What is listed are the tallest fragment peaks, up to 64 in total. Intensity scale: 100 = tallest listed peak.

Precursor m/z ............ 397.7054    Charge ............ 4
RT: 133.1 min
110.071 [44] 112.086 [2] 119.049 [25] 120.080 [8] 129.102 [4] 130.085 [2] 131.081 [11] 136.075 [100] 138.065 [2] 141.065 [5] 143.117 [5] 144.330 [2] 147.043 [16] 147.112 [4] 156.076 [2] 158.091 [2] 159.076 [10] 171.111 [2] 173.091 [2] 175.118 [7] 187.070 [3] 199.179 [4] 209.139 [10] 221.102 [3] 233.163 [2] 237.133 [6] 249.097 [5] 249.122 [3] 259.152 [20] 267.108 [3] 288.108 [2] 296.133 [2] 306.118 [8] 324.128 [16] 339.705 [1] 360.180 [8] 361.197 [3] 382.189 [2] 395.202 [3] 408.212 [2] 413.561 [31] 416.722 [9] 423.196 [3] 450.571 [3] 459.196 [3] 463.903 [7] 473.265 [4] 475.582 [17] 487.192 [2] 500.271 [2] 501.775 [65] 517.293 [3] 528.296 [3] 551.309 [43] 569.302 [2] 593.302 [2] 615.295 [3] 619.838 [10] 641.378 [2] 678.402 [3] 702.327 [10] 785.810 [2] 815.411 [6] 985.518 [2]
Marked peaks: 175.118 y1 | 361.197 y2 | 517.293 y3 | 259.152 y3^2 | 360.180 y5^2 | 416.722 y6^2 | 473.265 y7^2 | 501.775 y8^2 | 551.309 y9^2 | 619.838 y10^2 | 413.561 y10^3 | 475.582 y12^3 | 487.192 b4 | 158.091 y1-NH3 | 500.271 y3-NH3 | 615.295 y4-NH3 | 702.327 y5-NH3 | 815.411 y6-NH3 | 408.212 y6-NH3^2 | 985.518 y8-NH3 | 459.196 a4 | 143.117 internal GL-CO | 159.076 internal GE-CO | 171.111 internal GL | 187.070 internal GE | 209.139 internal HV-CO | 237.133 internal HV | 249.097 internal EH-H2O | 267.108 internal EH | 306.118 internal GEH-H2O | 324.128 internal GEH | 423.196 internal GEHV | 110.071 imm H | 112.086 imm R-NH3 | 136.075 imm Y
Top hit: YGEHVGLLSDRWR [0.99]
Modified residues: none
Calculated mass: 1586.7954 Da
Error: -1.8 ppm
Bonds covered: 10 of 12
From protein: Desmoplakin b (LOC115591463, A0A671W225)
Protein positions: 951-963
Protein's organism: Sparus aurata

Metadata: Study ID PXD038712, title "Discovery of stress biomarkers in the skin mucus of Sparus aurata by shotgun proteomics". The biological source of the sample is Sparus aurata. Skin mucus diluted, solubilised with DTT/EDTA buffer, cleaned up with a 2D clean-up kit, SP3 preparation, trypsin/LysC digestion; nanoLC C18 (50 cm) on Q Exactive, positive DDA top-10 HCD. Experimental condition: material: skin mucus; treatment: hypoxia. The sample was digested using trypsin. Spectrometer: Q Exactive.